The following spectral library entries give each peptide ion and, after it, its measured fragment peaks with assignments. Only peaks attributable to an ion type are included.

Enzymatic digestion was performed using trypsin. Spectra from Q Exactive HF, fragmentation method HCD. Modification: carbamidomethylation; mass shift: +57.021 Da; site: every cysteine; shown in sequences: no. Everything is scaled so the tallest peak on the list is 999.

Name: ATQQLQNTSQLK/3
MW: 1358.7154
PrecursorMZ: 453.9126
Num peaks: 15
101.071 705 immonium Q
129.102 999 y1-H2O
130.086 250 y1-NH3
145.097 245 a2
147.113 464 y1
155.081 103 b2-H2O
173.092 319 b2
260.196 135 y2
283.140 99 b3-H2O
429.208 273 b4
475.285 260 y4
525.264 343 b5-NH3
542.298 94 b5
576.326 268 y5
690.374 278 y6
Certainty: 0.99

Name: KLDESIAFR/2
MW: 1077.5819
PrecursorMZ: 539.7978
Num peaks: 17
101.108 126 a1
120.081 241 immonium F
175.119 277 y1
214.191 37 a2
224.175 66 b2-H2O
225.159 55 b2-NH3
242.186 87 b2
357.211 99 b3
393.223 94 y3
506.307 80 y4
530.789 62 prec-H2O++
531.289 208 prec-NH3++
593.339 217 y5
722.380 404 y6
820.383 58 y7-NH3
837.408 999 y7
950.494 747 y8
Certainty: 0.99

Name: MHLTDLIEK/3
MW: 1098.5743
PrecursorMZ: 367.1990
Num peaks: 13
110.072 168 immonium H
129.102 473 y1-H2O
130.086 186 y1-NH3
147.113 600 y1
215.139 167 LT internal
258.145 917 y2-H2O
269.106 999 b2
276.155 560 y2
382.187 382 b3
389.239 574 y3
467.227 107 HLTD internal
502.322 103 y4
598.261 499 b5
Certainty: 0.99